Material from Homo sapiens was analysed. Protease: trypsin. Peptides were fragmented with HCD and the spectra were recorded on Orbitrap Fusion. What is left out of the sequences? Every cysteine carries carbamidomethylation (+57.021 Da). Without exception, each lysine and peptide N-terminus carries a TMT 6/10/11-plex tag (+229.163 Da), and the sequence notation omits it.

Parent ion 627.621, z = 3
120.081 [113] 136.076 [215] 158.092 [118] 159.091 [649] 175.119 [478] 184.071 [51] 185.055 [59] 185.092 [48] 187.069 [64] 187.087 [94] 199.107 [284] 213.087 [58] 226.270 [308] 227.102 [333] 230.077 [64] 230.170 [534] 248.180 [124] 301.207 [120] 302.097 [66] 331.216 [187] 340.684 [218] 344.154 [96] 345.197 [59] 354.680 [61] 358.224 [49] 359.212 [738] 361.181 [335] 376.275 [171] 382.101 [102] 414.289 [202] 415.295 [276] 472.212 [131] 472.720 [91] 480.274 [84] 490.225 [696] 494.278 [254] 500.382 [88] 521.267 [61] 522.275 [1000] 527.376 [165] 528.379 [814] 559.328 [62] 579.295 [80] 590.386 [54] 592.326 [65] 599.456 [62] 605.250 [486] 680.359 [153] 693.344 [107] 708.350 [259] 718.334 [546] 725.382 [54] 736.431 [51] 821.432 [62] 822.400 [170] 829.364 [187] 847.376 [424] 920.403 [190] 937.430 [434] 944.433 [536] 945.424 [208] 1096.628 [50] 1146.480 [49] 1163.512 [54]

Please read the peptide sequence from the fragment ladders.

Precursor: m/z 627.621; charge: 3+; neutral mass: 1879.841 Da.

y series, C-terminal end first, starting from the mass of water plus a proton (19.018):
y1 175.119: +156.101 = R
y ion 361.181: +186.062 = a gap consistent with W, or A + D, or E + G
y ion 490.225: +129.044 = E
y ion 605.250: +115.025 = D
y ion 718.334: +113.084 = L/I
y ion 847.376: +129.042 = E
y ion 944.433: +97.057 = P
How far from the last y ion to MH+? 936.42 = an open gap

The b ladder begins at 1.007 (a proton) and is read from the N-terminus:
b1 359.212: +358.205 = E with the terminal +229.16
b2 522.275: +163.063 = Y
b3 708.350: +186.075 = W
b4 822.400: +114.050 = N
b5 937.430: +115.030 = D
b7 1163.512: +226.082 = a gap consistent with E + P

The steps fix EYWNDPELDE[186.062 Da]R, where a mass stands for residues that they leave open. L stands for leucine or isoleucine, which have the same mass.

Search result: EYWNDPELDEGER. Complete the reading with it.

The gap of 186.062 is GE, calculated 186.064.
Total: 1879.843 Da calculated, 1879.841 Da from the precursor.

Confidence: 0.99
Matched peaks:
y1	175.119
y3	361.181
y4	490.225
y5	605.250
y6	718.334
y7	847.376
y8	944.433
y8²⁺	472.720
b1	359.212
b2	522.275
b3	708.350
b4	822.400
b5	937.430
b7	1163.512
y1-NH3	158.092
y3-NH3	344.154
y4-H2O	472.212
y7-H2O	829.364
b5-NH3	920.403
b7-NH3	1146.480
a1	331.216
a2	494.278
a3	680.359
int. DP-CO	185.092
int. EG	187.069
int. PE-CO	199.107
int. DP	213.087
int. PE	227.102
int. ND	230.077
int. DEG	302.097
immonium Y	136.076
immonium W	159.091
intact tag	230.170